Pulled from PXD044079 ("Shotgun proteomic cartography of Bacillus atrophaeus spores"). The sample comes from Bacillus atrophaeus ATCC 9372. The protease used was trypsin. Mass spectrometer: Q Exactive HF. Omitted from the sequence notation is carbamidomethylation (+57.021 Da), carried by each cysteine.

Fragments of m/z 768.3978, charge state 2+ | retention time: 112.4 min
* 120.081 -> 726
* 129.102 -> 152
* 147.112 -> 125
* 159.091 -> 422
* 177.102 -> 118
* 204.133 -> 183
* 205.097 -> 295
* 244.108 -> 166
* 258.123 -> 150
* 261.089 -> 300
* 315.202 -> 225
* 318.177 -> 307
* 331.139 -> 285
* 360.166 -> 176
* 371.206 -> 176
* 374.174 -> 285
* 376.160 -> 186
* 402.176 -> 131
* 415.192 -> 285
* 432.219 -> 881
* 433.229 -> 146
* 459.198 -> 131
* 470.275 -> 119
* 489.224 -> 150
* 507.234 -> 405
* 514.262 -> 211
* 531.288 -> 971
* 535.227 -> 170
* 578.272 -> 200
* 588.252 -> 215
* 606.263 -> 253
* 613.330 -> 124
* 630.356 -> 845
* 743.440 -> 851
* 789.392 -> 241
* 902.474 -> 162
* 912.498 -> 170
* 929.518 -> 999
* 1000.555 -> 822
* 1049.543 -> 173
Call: MELLFLGTGAGMPAK (90%)
Mods: none | Molecular formula: C69H114N16O19S2 | Matched intensity: 18% | Cleavages seen: 7 of 14 | Protein's organism: Bacillus atrophaeus | Observed mass: 1534.781 Da | Residues the ladder does not order: M1-E2, G7-M12, P13-A14
Labelled peaks:
120.08	imm F
129.10	y1-H2O+
147.11	y1+
261.09	b2+
315.20	y3+
374.17	b3+
789.39	y9+
902.47	y10+
1049.54	y11+
Apparently also in the isolation window: FGSGWAWLVVNNGK, charge 2, m/z 767.90; its peaks: y2+ 204.13, b2+ 205.10, y3+ 318.18, y4+ 432.22, y5+ 531.29, b5+ 535.23, b6+ 606.26, y6+ 630.36, y7+ 743.44, y8+ 929.52, y9+ 1000.56